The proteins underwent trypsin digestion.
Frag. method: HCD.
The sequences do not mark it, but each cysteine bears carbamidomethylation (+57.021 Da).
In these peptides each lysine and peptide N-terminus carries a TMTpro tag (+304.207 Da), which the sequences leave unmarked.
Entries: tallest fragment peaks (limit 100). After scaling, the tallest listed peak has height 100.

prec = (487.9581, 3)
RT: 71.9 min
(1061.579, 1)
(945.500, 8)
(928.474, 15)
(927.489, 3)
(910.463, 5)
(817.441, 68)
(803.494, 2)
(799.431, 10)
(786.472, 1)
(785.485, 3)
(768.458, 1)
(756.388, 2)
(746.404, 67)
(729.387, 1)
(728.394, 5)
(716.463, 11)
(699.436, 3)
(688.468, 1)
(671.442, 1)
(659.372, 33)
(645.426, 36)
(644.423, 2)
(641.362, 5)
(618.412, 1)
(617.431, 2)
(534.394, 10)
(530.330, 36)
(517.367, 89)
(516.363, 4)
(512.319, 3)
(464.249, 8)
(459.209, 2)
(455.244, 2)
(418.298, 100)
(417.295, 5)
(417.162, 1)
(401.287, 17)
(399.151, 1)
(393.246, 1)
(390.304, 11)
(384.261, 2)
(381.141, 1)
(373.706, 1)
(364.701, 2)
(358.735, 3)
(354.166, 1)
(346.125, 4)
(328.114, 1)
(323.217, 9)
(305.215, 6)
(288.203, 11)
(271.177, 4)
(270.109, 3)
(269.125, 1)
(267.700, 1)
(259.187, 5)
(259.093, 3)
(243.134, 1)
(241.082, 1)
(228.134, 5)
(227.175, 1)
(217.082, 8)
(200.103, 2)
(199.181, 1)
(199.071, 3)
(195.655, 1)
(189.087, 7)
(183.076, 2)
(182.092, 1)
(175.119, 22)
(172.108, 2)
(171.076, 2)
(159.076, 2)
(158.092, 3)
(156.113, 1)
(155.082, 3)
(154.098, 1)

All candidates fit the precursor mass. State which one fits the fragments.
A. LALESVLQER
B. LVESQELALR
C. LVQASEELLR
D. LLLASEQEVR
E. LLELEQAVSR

It is C, LVQASEELLR. How many b and y ions does each candidate match? 2 for A, 5 for B, 15 for C, 2 for D and 2 for E.

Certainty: firm
Explained peaks:
y1-NH3+: 158.092
int(AS): 159.076
int(QA-CO): 172.108
y1+: 175.119
int(SE-CO): 189.087
int(SE-H2O): 199.071
int(LL-CO): 199.181
int(QA): 200.103
int(SE): 217.082
int(LL): 227.175
int(VQ): 228.134
int(EE-H2O): 241.082
int(EL): 243.134
int(EE): 259.093
y2-NH3+: 271.177
y2+: 288.203
whole tag: 305.215
int(SEE-H2O): 328.114
int(SEE): 346.125
y6-H2O++: 364.701
y6++: 373.706
y3-NH3+: 384.261
a1+: 390.304
y3+: 401.287
int(ASEE): 417.162
b1+: 418.298
int(SEEL): 459.209
y8-H2O++: 464.249
y4-H2O+: 512.319
b2+: 517.367
y4+: 530.330
a3+: 617.431
y5-H2O+: 641.362
b3+: 645.426
y5+: 659.372
a4+: 688.468
b4-NH3+: 699.436
b4+: 716.463
y6-H2O+: 728.394
y6+: 746.404
b5-H2O+: 785.485
b5-NH3+: 786.472
y7-H2O+: 799.431
b5+: 803.494
y7+: 817.441
y8-H2O+: 927.489
y8-NH3+: 928.474
y8+: 945.500
b7+: 1061.579